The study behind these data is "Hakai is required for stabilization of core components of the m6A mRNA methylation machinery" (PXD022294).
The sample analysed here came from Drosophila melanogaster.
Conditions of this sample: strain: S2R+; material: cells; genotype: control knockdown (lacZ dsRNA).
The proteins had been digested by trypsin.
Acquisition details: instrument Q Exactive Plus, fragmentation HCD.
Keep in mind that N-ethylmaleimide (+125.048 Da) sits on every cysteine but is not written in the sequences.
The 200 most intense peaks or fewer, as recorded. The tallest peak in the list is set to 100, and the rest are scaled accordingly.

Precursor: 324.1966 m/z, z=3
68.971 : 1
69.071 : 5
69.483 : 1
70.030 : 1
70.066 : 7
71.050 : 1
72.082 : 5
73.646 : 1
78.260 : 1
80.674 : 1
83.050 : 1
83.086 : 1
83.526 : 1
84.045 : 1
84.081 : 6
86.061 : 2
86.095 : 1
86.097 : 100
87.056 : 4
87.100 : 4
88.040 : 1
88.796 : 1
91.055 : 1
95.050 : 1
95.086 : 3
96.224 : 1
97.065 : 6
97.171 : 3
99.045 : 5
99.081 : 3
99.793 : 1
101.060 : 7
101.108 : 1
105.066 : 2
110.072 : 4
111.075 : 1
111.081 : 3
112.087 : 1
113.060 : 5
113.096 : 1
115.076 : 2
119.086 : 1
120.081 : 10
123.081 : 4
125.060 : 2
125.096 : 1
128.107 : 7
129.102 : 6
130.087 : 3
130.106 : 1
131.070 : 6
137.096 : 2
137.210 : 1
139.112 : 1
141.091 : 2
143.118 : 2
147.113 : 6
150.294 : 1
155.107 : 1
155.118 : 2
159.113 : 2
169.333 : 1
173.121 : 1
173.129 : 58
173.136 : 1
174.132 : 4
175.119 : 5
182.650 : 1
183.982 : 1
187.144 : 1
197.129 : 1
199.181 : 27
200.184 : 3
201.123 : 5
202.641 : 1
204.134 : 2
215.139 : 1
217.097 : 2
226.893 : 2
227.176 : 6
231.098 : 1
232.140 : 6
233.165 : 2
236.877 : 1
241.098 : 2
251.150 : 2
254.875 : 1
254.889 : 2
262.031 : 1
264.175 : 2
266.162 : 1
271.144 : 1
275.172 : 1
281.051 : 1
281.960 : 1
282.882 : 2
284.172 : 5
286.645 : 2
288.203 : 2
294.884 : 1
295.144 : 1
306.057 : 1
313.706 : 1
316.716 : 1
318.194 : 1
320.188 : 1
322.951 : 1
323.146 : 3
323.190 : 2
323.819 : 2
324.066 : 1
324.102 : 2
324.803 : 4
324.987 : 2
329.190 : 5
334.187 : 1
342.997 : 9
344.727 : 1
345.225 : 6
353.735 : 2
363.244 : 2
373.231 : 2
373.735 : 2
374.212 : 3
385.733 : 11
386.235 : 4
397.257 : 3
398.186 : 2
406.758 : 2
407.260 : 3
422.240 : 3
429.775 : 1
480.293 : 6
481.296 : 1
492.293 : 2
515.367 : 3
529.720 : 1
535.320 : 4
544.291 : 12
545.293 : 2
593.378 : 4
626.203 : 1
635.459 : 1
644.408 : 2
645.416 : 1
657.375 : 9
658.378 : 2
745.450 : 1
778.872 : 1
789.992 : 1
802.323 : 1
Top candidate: SIIIM[Oxidation]IHK
Confidence: 0.99
Mods: oxidation on M5
Molecular formula: C44H79N11O11S
Calculated mass: 969.5681 Da
Mass error: -0.2 ppm
Share of listed intensity explained: 55%
Backbone bonds with an ion: 6 of 7
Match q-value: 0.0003
From protein: Huntingtin interacting protein 1 (Hip1, Q8MQJ8)
Residues: 34-41
Species: Drosophila melanogaster
Measured neutral mass: 969.568 Da
Order not shown by the fragments: S1-I2
Peak assignments:
- immonium K-17, 84.081
- immonium L/I, 86.097
- immonium L/I 13C, 87.100
- immonium K, 101.108
- immonium H, 110.072
- immonium H 13C, 111.075
- y1-18, 129.102
- y1-17, 130.087
- y1-18 13C, 130.106
- y1, 147.113
- a2, 173.129
- a2 13C, 174.132
- internal II-28, 199.181
- internal II-28 13C, 200.184
- b2, 201.123
- internal II, 227.176
- internal IH, 251.150
- y2-18, 266.162
- y2, 284.172
- prec-18(3+), 318.194
- y5(2+), 329.190
- y6-64(2+), 353.735
- internal IIM[Oxidation], 374.212
- y6(2+), 385.733
- y6(2+) 13C, 386.235
- y3, 397.257
- internal M[Oxidation]IH, 398.186
- y4-64, 480.293
- y4-64 13C, 481.296
- y4, 544.291
- y4 13C, 545.293
- y5-64, 593.378
- y5, 657.375
- y5 13C, 658.378